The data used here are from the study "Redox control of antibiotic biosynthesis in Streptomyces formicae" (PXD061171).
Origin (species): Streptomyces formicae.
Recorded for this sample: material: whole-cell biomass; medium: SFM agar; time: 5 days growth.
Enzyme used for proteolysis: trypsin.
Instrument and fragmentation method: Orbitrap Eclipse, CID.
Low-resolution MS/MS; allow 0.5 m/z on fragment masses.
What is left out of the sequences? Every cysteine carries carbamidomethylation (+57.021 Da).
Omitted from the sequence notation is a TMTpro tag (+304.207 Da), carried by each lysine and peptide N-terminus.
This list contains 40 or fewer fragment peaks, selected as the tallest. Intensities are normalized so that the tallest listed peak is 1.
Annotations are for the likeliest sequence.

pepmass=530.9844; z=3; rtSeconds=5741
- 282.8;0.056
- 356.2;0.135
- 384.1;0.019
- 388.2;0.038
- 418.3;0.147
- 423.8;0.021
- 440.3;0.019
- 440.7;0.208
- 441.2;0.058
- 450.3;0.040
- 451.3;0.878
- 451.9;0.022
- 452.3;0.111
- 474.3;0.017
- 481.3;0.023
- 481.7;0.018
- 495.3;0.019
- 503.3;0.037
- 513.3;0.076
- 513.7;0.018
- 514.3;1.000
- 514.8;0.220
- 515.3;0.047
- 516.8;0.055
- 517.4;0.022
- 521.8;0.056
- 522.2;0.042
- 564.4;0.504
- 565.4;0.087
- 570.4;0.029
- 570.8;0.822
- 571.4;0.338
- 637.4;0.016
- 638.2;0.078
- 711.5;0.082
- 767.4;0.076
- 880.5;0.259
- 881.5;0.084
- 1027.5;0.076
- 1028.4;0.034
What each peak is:
* 451.3 = y1+ +K
* 564.4 = y2+ +L
* 282.8 = y2++
* 711.5 = y3+ +F
* 356.2 = y3++
* 638.2 = b3+ +AFD
* 767.4 = b4+ +E
* 880.5 = b5+ +L
* 440.7 = b5++
* 1027.5 = b6+ +F
* 514.3 = b6++
* 570.8 = b7++ +L
* 495.3 = a2+
* 565.4 = y2+ isotope
* 881.5 = b5+ isotope
* 1028.4 = b6+ isotope
Hits:
1. AFDELFLK, probability 0.98
Chemical formula: C64[13C]14H121N11[15N]4O19 | Mass error: -0.0 ppm | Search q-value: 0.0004 | From protein: Putative lipoprotein (KY5_0951, A0A291Q2M2) | Taxon: Streptomyces formicae | Neutral mass: 1589.931 Da | Residues whose order the peaks leave open: A1-D3